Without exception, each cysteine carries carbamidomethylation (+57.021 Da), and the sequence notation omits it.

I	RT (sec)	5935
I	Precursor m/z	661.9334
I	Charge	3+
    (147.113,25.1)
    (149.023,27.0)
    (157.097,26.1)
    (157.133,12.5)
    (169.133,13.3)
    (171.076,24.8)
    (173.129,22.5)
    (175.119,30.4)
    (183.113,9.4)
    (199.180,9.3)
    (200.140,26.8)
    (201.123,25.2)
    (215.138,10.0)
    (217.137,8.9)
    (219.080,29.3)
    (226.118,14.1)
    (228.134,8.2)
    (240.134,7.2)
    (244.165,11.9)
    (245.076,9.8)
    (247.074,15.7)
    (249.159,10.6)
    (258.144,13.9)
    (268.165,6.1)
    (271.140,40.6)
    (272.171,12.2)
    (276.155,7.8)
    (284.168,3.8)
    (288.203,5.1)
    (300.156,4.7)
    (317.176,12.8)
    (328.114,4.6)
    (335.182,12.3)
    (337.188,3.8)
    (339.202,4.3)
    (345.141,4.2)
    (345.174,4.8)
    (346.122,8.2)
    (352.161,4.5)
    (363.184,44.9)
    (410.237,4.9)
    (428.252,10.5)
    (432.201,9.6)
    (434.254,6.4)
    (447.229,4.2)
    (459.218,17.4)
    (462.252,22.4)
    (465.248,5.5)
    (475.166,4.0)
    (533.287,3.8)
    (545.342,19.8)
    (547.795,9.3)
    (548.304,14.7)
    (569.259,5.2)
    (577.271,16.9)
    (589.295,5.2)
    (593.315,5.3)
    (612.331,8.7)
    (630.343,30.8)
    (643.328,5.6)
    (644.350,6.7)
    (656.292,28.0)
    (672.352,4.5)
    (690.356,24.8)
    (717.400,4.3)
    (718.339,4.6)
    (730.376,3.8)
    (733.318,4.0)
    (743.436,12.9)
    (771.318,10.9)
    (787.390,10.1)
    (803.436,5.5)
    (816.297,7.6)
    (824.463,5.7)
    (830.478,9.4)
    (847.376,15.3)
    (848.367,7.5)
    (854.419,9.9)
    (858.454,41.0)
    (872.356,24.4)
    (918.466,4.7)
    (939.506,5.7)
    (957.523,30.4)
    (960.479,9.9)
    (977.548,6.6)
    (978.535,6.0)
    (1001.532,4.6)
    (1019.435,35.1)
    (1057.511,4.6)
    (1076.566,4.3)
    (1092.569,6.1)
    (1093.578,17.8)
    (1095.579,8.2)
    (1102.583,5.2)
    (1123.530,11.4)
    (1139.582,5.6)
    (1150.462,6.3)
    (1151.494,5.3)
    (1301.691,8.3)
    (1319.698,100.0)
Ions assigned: y1 +R (175.119); y2 +P (272.171); y3 +C (432.201); y4 +H (569.259); y5 +S (656.292); y6 +D (771.318); y8 +FT (1019.435); b2 +DM (247.074); a2 (219.080)
Best hit: DMITEDEMFTDSHCPR 99%
Mods: only the fixed ones
Chemical formula: C80H122N22O31S3
Precursor mass error: -1.2 ppm
Explained intensity: 13%
Bond coverage: 8 of 15
Neutral mass: 1982.778 Da
Order not shown by the fragments: D1-M2, I3-M8, F9-T10

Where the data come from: Material from Schistosoma mansoni was analysed. Sample conditions: material: male head; time: adult, 45 days after mouse infection; sex: male. Digestion enzyme: trypsin.